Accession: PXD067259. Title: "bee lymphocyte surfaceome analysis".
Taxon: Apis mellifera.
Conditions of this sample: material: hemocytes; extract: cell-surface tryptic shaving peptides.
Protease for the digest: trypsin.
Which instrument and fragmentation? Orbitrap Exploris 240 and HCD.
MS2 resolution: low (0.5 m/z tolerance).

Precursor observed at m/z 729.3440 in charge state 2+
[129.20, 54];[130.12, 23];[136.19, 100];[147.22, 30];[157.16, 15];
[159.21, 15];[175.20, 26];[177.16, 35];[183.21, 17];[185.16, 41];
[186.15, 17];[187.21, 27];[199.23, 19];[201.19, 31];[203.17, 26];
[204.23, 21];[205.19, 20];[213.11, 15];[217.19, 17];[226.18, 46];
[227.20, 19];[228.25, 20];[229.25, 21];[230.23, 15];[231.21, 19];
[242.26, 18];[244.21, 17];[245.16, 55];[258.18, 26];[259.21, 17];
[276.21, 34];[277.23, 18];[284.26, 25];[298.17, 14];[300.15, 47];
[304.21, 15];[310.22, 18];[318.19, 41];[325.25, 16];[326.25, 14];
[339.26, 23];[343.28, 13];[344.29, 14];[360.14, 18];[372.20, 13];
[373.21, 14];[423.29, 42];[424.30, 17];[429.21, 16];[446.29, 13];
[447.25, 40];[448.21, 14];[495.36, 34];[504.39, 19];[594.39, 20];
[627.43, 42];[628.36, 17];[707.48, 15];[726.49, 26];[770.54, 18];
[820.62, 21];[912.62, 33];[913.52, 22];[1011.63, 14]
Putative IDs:
1. DSDEVSVVGFFEK (99%)
Elemental formula: C65H96N14O24 | Share of listed intensity explained: 36% | Bonds covered: 9 of 12 | Protein's organism: Apis mellifera | Peptide ends: one end was not made by the enzyme
Marked peaks:
147.22: y1
276.21: y2
423.29: y3
627.43: y5
726.49: y6
912.62: y8
1011.63: y9
203.17: b2
318.19: b3
447.25: b4
129.20: y1-H2O
185.16: b2-H2O
300.15: b3-H2O
429.21: b4-H2O
175.20: a2
448.21: b4 isotope
628.36: y5 isotope
913.52: y8 isotope